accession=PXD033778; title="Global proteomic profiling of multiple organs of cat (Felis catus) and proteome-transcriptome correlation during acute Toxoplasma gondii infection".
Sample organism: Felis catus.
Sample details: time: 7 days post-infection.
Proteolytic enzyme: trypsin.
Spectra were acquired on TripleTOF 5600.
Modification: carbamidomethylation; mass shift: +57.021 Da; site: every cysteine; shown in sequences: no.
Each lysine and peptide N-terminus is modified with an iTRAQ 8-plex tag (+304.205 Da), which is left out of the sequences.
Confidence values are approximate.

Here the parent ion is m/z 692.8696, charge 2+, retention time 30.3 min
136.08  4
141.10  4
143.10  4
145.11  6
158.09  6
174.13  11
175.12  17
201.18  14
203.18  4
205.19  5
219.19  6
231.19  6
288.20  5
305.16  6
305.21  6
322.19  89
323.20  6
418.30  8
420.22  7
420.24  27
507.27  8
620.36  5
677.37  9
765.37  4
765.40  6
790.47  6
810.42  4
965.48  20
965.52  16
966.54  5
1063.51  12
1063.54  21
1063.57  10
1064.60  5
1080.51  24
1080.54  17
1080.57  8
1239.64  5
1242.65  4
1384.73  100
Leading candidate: DSLGLTGDFR
Estimated confidence: confident
Mods: only the fixed ones | Error: -3.9 ppm | Explained intensity: 61% | Backbone bonds with an ion: 7 of 9 | Protein match: Ring finger protein 213 (RNF213, A0ABI7Z923) | Residues: 1433-1442 | Protein's organism: Felis catus | Measured neutral mass: 1383.725 Da
Peaks accounted for:
ion	m/z
precursor	1384.73
y2	322.19
b1	420.24
b8	1063.54
y1	175.12
y9	965.52
b4	677.37
b2	507.27
y1-NH3	158.09
y2-NH3	305.16
tag ion	305.21
y7	765.40
b5	790.47
b3	620.36